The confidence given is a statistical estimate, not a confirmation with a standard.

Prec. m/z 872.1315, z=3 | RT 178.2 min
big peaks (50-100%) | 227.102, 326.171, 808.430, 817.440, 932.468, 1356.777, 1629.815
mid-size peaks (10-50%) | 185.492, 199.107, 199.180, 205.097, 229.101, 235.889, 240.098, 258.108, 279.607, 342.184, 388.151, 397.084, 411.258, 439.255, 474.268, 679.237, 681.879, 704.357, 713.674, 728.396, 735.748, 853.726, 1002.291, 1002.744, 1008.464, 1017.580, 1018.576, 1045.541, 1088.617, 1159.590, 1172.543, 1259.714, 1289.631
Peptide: FGTPEVILKPMLENLDLTEEVAR
Confidence: 0.90
Alternative assignments: none
PTMs: none
Elemental formula: C117H192N28O37S
Theoretical neutral mass: 2613.3724 Da
Mass error: +0.1 ppm
Intensity explained: 38%
Bond coverage: 7 of 22
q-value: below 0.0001
From protein: Aminoglycoside phosphotransferase domain-containing protein (CT0831, Q8KE59)
Location: 152-174
Order not fixed by the main ion series: F1-G2, T3-K9, P10-E13, N14-L15, T18-E19, E20-R23
Labelled peaks:
205.10  b2+
326.17  int. PEV
342.18  int. PML
439.26  int. PEVI
474.27  y4+
704.36  y6+
728.40  b13++
817.44  y7+
932.47  y8+
1159.59  y10+
1629.82  y14+

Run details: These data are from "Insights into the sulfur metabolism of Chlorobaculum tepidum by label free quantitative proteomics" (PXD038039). Sample from Chlorobaculum tepidum TLS. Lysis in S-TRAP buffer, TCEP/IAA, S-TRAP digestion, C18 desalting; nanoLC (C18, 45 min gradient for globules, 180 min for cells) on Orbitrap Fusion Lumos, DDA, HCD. Recorded for this sample: material: whole cell lysate; time: 40 hours post incubation. The proteins underwent trypsin digestion. Peptides were fragmented with HCD.